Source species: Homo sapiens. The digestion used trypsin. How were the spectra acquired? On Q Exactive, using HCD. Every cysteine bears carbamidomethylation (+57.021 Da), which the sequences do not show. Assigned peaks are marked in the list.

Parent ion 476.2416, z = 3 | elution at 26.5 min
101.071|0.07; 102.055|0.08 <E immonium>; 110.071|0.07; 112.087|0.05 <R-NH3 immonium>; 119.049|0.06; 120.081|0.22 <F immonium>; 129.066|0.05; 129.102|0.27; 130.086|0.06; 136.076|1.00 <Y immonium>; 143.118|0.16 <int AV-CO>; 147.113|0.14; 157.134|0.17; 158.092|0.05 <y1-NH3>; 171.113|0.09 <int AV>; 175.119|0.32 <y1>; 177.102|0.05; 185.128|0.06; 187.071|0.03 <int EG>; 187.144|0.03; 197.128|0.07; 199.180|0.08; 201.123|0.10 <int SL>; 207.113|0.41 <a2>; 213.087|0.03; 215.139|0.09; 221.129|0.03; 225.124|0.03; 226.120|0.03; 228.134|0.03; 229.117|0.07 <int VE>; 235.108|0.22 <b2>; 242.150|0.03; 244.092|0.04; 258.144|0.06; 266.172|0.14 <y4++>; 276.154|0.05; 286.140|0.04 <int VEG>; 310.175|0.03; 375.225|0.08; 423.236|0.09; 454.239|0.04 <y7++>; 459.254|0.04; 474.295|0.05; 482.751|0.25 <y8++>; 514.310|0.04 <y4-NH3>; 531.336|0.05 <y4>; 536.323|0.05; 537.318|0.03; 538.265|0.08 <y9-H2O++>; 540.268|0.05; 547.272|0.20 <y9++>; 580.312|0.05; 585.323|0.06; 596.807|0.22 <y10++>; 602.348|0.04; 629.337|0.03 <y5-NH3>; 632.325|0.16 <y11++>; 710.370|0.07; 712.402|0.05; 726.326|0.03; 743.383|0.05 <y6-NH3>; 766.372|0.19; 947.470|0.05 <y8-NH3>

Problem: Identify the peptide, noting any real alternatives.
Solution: YAVEGFNDSLRR (almost certain, 99%)